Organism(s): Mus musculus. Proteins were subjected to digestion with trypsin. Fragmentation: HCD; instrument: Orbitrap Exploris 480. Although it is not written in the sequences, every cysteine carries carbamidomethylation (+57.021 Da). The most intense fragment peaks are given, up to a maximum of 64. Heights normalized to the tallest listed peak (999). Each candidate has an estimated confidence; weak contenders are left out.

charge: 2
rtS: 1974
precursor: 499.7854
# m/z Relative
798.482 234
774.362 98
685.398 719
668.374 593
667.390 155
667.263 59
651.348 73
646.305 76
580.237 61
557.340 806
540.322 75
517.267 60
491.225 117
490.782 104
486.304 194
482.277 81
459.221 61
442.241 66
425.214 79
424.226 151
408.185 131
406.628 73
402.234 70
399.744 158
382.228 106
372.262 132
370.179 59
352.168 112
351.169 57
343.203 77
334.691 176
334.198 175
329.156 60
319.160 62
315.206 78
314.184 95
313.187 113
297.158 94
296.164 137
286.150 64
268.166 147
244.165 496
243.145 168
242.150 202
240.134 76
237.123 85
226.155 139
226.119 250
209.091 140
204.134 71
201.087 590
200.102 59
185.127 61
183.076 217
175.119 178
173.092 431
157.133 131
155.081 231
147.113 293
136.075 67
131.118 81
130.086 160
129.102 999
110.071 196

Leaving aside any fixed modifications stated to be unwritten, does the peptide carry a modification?
Modifications to report: none.

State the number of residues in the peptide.
Its length is 9 residues.

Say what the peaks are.
y1 +K (147.113), y2 +P (244.165), y3 +K (372.262), y4 +N (486.304), y5 +A (557.340), y6 +Q (685.398), y6++ (343.203), y7 +I (798.482), y7++ (399.744), b2 +EA (201.087), y1-H2O (129.102), y1-NH3 (130.086), y2-H2O (226.155), y6-NH3 (668.374), y6-NH3++ (334.691), b2-H2O (183.076), b3-H2O (296.164), a2 (173.092), precursor-H2O++ (490.782), int. AI-CO (157.133), int. AI (185.127), int. QA (200.102), int. IQ (242.150), int. NK (243.145), int. AIQ (313.187), int. ANK (314.184), int. QANK (442.241)

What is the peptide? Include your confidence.
EAIQANKPK (confidence 99%)

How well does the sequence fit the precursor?
We calculate m/z 499.7851, so the error is +0.6 ppm.

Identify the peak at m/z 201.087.
That peak, m/z 201.087, is b2: the first 2 residues (EA), charge 1+.